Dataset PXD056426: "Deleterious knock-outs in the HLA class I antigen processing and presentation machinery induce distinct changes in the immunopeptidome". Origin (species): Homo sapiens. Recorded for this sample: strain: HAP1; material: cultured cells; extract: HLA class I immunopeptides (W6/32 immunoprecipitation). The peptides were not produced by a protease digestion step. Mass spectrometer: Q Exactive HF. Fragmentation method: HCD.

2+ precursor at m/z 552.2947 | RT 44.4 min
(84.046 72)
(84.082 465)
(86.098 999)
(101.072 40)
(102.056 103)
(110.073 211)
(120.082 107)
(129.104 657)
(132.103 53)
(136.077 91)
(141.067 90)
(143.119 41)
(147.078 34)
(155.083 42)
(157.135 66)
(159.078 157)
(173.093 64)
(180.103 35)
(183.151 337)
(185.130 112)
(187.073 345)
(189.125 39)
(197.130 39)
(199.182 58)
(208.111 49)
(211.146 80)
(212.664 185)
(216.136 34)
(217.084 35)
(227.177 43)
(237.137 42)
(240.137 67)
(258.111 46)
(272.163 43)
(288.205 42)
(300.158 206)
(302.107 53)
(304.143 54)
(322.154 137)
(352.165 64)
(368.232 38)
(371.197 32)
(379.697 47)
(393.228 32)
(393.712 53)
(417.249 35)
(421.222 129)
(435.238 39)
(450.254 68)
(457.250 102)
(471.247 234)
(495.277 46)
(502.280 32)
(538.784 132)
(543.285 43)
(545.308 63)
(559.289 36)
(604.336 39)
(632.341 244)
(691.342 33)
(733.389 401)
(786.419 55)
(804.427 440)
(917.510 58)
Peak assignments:
132.103	y1 +L
288.205	y2 +R
417.249	y3 +E
545.308	y4 +Q
632.341	y5 +S
733.389	y6 +T
804.427	y7 +A
917.510	y8 +I
187.073	b2 +GE
300.158	b3 +I
371.197	b4 +A
786.419	y7-H2O
393.712	y7-H2O++
450.254	y8-H2O++
159.078	a2
272.163	a3
543.285	prec-H2O++
155.083	internal-AT-H2O
157.135	internal-IA-CO
173.093	internal-AT
185.130	internal-IA
258.111	internal-QE
84.046	imm(E-H2O)
86.098	imm(L/I)
101.072	imm(Q)
102.056	imm(E)
Best candidate: GEIATSQERL (0.99)
Modifications: none | Molecular formula: C45H78N14O18 | Precursor error: +11.8 ppm | Cleavages seen: 8 of 9 | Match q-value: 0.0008 | Protein: NFX1-type zinc finger-containing protein 1 (ZNFX1, Q9P2E3) | Taxon: Homo sapiens